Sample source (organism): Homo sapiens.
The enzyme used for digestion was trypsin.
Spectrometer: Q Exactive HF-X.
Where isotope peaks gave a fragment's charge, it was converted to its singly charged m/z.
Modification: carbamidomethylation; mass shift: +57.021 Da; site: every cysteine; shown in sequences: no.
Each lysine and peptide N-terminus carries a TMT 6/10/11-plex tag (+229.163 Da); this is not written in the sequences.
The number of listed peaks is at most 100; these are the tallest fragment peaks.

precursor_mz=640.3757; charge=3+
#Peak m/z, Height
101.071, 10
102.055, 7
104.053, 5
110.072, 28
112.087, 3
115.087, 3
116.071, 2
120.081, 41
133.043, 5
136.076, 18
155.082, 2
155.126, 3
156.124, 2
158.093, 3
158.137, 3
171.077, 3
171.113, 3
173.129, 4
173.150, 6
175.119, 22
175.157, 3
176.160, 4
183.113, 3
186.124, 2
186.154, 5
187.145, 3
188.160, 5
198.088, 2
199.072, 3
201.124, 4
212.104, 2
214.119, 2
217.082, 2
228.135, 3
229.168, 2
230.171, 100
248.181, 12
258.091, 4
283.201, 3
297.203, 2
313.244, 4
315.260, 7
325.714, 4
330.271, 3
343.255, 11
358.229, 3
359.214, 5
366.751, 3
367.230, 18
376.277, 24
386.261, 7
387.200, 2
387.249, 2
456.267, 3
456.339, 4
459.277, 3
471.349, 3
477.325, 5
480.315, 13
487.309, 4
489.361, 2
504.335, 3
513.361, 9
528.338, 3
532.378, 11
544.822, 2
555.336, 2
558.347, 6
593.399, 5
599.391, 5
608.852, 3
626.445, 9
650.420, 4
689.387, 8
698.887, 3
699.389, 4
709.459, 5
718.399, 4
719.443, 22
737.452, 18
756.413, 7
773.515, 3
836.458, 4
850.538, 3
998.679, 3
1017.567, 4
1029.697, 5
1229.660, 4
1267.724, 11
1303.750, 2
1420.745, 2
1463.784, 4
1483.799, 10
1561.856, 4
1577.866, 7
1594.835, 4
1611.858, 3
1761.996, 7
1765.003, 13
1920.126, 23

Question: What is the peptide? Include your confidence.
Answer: LLGIFEQNQDRK
Confidence: 99%
Competing matches: none in contention

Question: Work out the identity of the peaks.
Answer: {"Q immonium": 101.071, "E immonium": 102.055, "R-NH3 immonium": 112.087, "F immonium": 120.081, "intact tag": 230.171, "a1": 315.260, "b1": 343.255, "y1": 376.277, "b2": 456.339, "b3": 513.361, "y2": 532.378, "b4": 626.445, "b5": 773.515, "y6": 1017.567, "y10": 1463.784}

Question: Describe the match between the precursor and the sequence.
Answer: Calculated m/z 640.3753 implies an error of +0.6 ppm.

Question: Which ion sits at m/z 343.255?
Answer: What appears at m/z 343.255 is b1, namely the first residue (L), charge 1+.

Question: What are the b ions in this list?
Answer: b1, b2, b3, b4 and b5.

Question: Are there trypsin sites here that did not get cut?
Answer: Yes; the enzyme missed 1, after R11.